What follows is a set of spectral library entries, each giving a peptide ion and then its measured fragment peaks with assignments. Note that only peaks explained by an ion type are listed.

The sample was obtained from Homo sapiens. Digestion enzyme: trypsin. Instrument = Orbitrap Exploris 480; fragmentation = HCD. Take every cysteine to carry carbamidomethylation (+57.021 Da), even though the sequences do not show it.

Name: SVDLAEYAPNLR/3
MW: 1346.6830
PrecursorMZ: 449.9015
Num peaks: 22
158.093 4 y1-NH3+
159.113 37 a2+
175.119 19 y1+
187.108 9 b2+
250.154 32 y4++
288.204 6 y2+
300.157 8 int DLA
302.135 14 b3+
397.205 4 b4-H2O+
402.246 15 y3+
415.216 4 b4+
429.196 7 int DLAE
468.248 7 b5-H2O+
482.273 7 y4-NH3+
486.260 5 b5+
499.300 100 y4+
570.340 20 y5+
597.285 6 b6-H2O+
615.299 9 b6+
733.401 16 y6+
862.445 6 y7+
933.473 6 y8+
Match probability: 99%

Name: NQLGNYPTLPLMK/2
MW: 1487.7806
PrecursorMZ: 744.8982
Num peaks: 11
226.083 35 b2-NH3+
243.109 97 b2+
278.153 19 y2+
299.173 11 int QLG
356.197 23 b3+
488.291 100 y4+
799.478 91 y7+
962.544 27 y8+
1076.579 18 y9+
1133.604 77 y10+
1246.691 52 y11+
Match probability: 99%

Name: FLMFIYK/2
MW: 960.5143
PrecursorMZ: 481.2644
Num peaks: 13
120.081 100 imm F
129.102 17 y1-H2O+
130.087 7 y1-NH3+
136.076 9 imm Y
147.113 16 y1+
233.165 49 a2+
261.161 12 b2+
310.177 25 y2+
392.201 16 b3+
423.264 8 y3+
570.331 9 y4+
701.370 38 y5+
814.453 13 y6+
Match probability: 99%

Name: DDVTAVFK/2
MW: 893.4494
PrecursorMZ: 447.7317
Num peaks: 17
120.081 100 imm F
129.102 31 y1-H2O+
130.086 15 y1-NH3+
147.113 36 y1+
203.067 46 a2+
231.062 59 b2+
254.151 11 int VTA-H2O
272.162 23 int VTA
276.172 8 y2-H2O+
294.182 60 y2+
330.131 6 b3+
371.231 6 int VTAV
393.251 18 y3+
419.229 7 int TAVF
464.288 28 y4+
565.336 98 y5+
664.404 50 y6+
Match probability: 99%